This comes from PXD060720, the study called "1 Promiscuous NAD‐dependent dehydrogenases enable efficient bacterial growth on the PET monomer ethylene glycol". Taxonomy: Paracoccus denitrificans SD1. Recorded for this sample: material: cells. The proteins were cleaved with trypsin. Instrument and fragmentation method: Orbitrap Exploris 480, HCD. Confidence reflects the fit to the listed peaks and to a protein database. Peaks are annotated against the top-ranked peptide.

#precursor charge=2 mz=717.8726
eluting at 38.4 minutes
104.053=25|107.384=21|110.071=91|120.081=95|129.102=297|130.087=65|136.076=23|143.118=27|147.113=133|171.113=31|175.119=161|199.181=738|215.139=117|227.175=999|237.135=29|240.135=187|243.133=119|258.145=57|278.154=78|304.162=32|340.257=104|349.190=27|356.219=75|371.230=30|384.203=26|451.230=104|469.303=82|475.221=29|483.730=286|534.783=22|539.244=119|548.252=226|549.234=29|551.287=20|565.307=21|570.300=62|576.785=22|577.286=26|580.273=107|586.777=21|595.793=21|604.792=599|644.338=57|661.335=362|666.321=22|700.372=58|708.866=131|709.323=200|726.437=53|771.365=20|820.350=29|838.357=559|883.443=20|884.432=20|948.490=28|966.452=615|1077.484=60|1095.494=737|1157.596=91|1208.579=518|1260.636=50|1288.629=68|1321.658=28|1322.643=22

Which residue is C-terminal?
R = arginine.

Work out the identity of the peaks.
175.119 y1, 304.162 y2, 451.230 y3, 580.273 y4, 838.357 y6, 966.452 y7, 483.730 y7^2+, 1095.494 y8, 548.252 y8^2+, 1208.579 y9, 604.792 y9^2+, 1321.658 y10, 661.335 y10^2+, 227.175 b2, 340.257 b3, 469.303 b4, 726.437 b6, 1260.636 b10, 820.350 y6-18, 475.221 y7-17^2+, 1077.484 y8-18, 539.244 y8-18^2+, 595.793 y9-18^2+, 199.181 a2, 708.866 parent-18^2+, 215.139 IE-28 internal, 240.135 EK-18 internal, 243.133 IE internal, 258.145 EK internal, 356.219 LIE internal, 371.230 IEK internal, 120.081 imm F

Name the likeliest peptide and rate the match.
ILIEKEEEFER [90%]

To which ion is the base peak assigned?
The signal at m/z 227.175 corresponds to b2, namely the first 2 residues (IL), charge 1+.